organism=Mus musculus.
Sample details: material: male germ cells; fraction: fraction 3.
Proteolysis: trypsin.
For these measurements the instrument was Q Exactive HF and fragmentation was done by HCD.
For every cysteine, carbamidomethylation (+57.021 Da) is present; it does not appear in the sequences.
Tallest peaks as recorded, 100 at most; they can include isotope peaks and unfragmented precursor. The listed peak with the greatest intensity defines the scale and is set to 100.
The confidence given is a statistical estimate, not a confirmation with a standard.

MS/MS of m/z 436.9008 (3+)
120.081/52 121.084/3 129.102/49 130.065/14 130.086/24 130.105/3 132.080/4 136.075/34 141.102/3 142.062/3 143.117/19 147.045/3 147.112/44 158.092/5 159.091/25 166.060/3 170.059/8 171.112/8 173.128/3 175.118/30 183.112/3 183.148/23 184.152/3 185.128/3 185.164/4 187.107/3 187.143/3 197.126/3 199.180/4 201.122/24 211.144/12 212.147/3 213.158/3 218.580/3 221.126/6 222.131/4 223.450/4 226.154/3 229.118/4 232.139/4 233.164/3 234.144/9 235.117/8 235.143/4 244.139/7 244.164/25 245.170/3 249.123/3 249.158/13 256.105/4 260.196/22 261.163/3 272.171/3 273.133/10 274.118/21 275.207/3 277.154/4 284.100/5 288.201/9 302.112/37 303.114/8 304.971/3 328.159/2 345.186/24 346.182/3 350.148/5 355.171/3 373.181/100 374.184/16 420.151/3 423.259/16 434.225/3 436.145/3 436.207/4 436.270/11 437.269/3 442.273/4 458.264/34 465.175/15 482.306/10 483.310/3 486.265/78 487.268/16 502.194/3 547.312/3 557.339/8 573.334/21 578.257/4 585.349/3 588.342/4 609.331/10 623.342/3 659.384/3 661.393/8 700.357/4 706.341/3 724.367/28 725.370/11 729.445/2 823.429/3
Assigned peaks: y1-H2O at 129.102, y1-NH3 at 130.086, y1-H2O M+1 at 130.105, imm Y at 136.075, y1 at 147.112, imm W at 159.091, b2 at 244.139, y2 at 260.196, a3 at 345.186, b3-H2O at 355.171, b3 at 373.181, b3 M+1 at 374.184, y3 at 423.259, internal N[Deamidated]WY at 465.175, b4 at 486.265, b4 M+1 at 487.268, internal N[Deamidated]WYL at 578.257, y4 at 609.331, b6 at 700.357, y5 at 724.367, y5 M+1 at 725.370, y6 at 823.429
First choice: RSELVN[Deamidated]WYLK
Certainty: almost certain
Alternative assignments: none found
Modifications: deamidation on N6
Precursor error: -5.2 ppm
Explained intensity: 47%
Source protein: DNA replication licensing factor MCM6 (Mcm6, P97311)
Position in protein: 745-754
Measured neutral mass: 1307.681 Da
Residues the ladder does not order: R1-S2